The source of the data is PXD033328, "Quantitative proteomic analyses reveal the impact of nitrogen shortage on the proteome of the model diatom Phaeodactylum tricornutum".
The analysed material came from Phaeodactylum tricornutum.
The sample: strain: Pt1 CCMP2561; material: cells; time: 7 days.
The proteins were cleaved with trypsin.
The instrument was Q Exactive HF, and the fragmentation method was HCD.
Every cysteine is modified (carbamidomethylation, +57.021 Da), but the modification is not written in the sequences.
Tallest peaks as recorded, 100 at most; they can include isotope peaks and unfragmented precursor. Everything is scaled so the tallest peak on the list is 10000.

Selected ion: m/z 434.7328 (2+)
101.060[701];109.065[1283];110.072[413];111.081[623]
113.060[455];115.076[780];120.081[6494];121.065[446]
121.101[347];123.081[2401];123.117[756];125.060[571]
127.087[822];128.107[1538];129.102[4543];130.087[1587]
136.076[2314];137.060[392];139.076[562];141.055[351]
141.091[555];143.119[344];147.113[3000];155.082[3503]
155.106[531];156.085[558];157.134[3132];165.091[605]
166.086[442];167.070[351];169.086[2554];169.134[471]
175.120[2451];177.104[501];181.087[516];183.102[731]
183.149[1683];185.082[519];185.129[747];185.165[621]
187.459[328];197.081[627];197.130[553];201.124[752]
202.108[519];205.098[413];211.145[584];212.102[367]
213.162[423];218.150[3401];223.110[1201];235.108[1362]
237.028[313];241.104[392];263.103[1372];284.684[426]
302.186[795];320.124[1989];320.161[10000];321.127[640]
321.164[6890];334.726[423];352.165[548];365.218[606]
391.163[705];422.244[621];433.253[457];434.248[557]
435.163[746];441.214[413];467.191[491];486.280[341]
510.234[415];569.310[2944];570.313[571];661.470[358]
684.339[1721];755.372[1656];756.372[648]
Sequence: IADFGFAK, very likely, 95%
Mods: none; Elemental formula: C42H61N9O11; Error: +2.3 ppm; Explained intensity: 37%; Bond coverage: 7 of 7; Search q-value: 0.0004; Order not shown by the fragments: none
Fragment assignments:
120.081 immonium F
129.102 y1-18
218.150 y2
157.134 a2
147.113 y1
569.310 y5
320.124 internal DFG
684.339 y6
755.372 y7
130.087 y1-17
201.124 y2-17
185.129 b2
391.163 internal ADFG
756.372 y7 13C
321.127 internal DFG 13C
422.244 y4
365.218 y3
570.313 y5 13C
352.165 internal FGF
467.191 internal DFGF